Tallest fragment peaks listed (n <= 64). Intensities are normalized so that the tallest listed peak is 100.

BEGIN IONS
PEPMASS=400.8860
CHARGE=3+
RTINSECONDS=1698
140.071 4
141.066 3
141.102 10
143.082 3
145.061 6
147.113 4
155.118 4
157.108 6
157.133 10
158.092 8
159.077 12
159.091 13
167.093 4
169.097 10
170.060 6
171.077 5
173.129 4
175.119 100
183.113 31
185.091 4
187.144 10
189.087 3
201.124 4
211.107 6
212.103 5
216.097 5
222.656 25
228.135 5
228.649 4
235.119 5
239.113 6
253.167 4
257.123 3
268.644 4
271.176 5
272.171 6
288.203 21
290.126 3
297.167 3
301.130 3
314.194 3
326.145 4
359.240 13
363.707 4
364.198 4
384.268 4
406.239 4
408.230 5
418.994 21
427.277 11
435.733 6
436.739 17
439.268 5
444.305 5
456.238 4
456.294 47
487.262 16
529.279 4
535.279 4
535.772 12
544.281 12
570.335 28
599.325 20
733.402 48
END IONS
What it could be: {"LNTGAQGDLRR": "firm, 99%"}
Chemical formula: C48H85N19O17 | Calculated mass: 1199.6371 Da | Explained intensity: 39% | Bond coverage: 6 of 10 | From protein: Beta-galactoside alpha-2,6-sialyltransferase 2 (ST6GAL2, F7BFJ9) | Taxon: Equus caballus | Neutral mass: 1199.636 Da | Residues the ladder does not order: A5-D8, L9-R10
Labelled peaks:
157.108	y1-H2O
158.092	y1-NH3
175.119	y1
211.107	b2-NH3
222.656	y3 2+
228.135	b2
257.123	internal GAQ
314.194	y2-NH3
363.707	y6-H2O 2+
364.198	y6-NH3 2+
408.230	y7 2+
427.277	y3-NH3
436.739	y8 2+
444.305	y3
487.262	y9 2+
535.279	y10-H2O 2+
535.772	y10-NH3 2+
544.281	y10 2+
599.325	y5-NH3

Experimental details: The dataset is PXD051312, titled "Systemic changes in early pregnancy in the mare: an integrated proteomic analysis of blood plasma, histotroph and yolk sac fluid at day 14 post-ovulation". Species sampled: Equus caballus. The enzyme used for digestion was trypsin. Peptides were fragmented with HCD.